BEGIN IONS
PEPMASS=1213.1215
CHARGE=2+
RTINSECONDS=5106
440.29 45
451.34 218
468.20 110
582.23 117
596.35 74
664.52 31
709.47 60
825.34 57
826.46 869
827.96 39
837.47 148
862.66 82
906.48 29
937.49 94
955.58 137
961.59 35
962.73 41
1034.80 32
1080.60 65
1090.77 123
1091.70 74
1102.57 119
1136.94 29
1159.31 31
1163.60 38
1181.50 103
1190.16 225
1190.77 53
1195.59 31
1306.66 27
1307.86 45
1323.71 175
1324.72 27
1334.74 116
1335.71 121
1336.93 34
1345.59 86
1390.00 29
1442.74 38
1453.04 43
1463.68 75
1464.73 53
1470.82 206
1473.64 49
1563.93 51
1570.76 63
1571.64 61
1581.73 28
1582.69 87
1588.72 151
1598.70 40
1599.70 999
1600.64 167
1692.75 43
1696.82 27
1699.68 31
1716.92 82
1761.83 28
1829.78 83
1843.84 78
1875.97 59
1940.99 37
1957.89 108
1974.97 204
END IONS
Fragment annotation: 451.34 (y1 +K(tmtpro)) | 582.23 (y2 +M) | 826.46 (y4 +PF) | 955.58 (y5 +E) | 1102.57 (y6 +F) | 1345.59 (y8 +EN) | 1473.64 (y9 +Q) | 1588.72 (y10 +S(fo)) | 1716.92 (y11 +Q) | 1829.78 (y12 +L) | 468.20 (b1 +(tmtpro)-Y) | 596.35 (b2 +Q) | 709.47 (b3 +L) | 837.47 (b4 +Q) | 1080.60 (b6 +S(fo)Q) | 1323.71 (b8 +EN) | 1470.82 (b9 +F) | 1599.70 (b10 +E) | 1696.82 (b11 +P) | 1843.84 (b12 +F) | 1974.97 (b13 +M) | 937.49 (y5-H2O) | 1570.76 (y10-H2O) | 1699.68 (y11-NH3) | 906.48 (y12-H2O(2+)) | 1940.99 (y13-NH3) | 1306.66 (b8-NH3) | 1581.73 (b10-H2O) | 1582.69 (b10-NH3) | 440.29 (a1) | 1181.50 (a7) | 1442.74 (a9) | 1957.89 (y13 or b13-NH3) | 1324.72 (b8 M+1) | 1600.64 (b10 M+1)
First choice: (tmtpro)-YQLQS(fo)QENFEPFMK(tmtpro) [0.85]
Formula: C98[13C]14H167N21[15N]4O32S; Calculated mass: 2424.2281 Da; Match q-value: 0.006; From protein: Fatty acid-binding protein, liver (Fabp1, P12710); Measured neutral mass: 2424.228 Da; Stretches of unproven order: E7-N8

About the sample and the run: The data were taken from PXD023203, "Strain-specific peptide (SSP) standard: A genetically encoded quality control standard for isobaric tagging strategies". The sample was prepared from Mus musculus. Conditions of this sample: material: liver; mixed channels: liver from 8 mouse strains (129S1/SvImJ, A/J, C57BL/6J, CAST/EiJ, NOD/ShiLtJ, NZO/HlLtJ, PWK/PhJ, WSB/EiJ). Protease for the digest: trypsin. These are CID spectra acquired on Orbitrap Eclipse. Fragment tolerance: 0.5 m/z.